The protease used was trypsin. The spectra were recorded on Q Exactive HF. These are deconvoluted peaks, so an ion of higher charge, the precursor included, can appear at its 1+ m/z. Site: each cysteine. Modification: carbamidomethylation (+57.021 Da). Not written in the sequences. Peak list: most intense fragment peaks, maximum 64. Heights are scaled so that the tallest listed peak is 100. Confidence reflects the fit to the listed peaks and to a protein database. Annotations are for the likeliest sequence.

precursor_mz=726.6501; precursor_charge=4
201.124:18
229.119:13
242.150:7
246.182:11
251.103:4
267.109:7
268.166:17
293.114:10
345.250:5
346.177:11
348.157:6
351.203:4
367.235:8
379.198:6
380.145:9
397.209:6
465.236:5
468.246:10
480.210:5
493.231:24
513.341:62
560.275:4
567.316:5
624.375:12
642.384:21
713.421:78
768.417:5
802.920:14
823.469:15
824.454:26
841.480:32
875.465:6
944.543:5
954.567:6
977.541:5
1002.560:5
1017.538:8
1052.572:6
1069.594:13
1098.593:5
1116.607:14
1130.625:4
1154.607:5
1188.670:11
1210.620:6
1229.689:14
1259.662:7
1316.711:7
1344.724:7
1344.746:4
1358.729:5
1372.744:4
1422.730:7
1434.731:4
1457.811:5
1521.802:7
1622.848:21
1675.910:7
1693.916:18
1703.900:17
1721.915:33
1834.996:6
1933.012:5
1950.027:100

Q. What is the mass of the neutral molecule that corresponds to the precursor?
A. 2902.571 Da, found by subtracting 1.00728 from the m/z and multiplying the difference by 4.

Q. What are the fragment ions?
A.
- y2, 246.18
- y3, 345.25
- y5, 513.34
- y6, 642.38
- y7, 713.42
- y8, 841.48
- y9, 954.57
- y10, 1069.59
- b2, 201.12
- b4, 493.23
- b11, 1259.66
- b12, 1372.74
- b13^2+, 768.42
- b14, 1622.85
- b15, 1721.92
- b16, 1835.00
- b17, 1950.03
- y6-H2O, 624.38
- y8-H2O, 823.47
- y8-NH3, 824.45
- y10-NH3, 1052.57
- b3-H2O, 346.18
- b14-H2O^2+, 802.92
- b15-H2O, 1703.90
- b17-NH3, 1933.01
- a4, 465.24
- a15, 1693.92
- int(ID), 229.12
- int(LQ), 242.15
- int(SY), 251.10
- int(PAV), 268.17
- int(YE), 293.11
- int(PAVV), 367.24
- int(SYE), 380.15
- int(PEGI), 397.21
- int(PEGIY), 560.28

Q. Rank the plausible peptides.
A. LSYEINKKPEGIYSVIDLQAEPAVVK
Confidence in the match: near certain, 99%

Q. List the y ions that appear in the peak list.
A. y2, y3, y5, y6, y7, y8, y9 and y10.

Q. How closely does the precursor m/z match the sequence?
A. Calculated m/z 726.6496 implies an error of +0.7 ppm.

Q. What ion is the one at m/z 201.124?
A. The signal at m/z 201.124 corresponds to b2, namely the first 2 residues (LS), charge 1+.